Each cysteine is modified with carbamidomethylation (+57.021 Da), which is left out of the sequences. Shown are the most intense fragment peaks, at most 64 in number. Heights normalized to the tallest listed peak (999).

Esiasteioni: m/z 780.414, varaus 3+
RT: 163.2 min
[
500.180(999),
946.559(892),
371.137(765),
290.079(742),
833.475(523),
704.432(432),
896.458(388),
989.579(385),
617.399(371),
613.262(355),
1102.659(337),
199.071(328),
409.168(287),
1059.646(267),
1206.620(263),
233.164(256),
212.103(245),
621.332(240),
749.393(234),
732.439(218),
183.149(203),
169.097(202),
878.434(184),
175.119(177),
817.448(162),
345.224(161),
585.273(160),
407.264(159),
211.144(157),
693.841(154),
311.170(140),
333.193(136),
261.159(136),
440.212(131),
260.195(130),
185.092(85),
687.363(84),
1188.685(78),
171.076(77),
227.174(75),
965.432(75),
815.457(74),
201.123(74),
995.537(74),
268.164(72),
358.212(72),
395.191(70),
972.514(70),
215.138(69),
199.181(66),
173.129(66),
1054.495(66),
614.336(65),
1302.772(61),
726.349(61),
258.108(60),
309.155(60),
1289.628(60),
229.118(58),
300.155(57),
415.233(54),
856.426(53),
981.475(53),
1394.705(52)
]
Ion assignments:
896.458 → y7
1206.620 → y10
233.164 → a2
621.332 → y5
749.393 → y6
175.119 → y1
345.224 → y3
311.170 → y5^2
261.159 → b2
995.537 → y8
358.212 → b3
1394.705 → y12
Top hit: LFPAVFAQATSPNVFQFELGR
Est. probability: 99%
Modified residues: none
Chemical formula: C111H163N27O29
Theoretical neutral mass: 2338.2110 Da
Cleavages seen: 10 of 20
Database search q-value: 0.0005
From protein: Ryanodine receptor 2 (Ryr2, E9Q401)
Observed mass: 2338.220 Da
Order not shown by the fragments: L1-F2, A4-A9, T10-S11, P12-N13, F17-E18, L19-G20

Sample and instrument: The sample originates from Mus musculus. Recorded for this sample: material: whole brain lysate immunoprecipitate; treatment: anti-Gαo IP, GTPγS; dose: 100 µM nucleotide; extract: gel plug in-gel tryptic digest. Digestion of the proteins employed trypsin. MS instrument: Q Exactive Plus.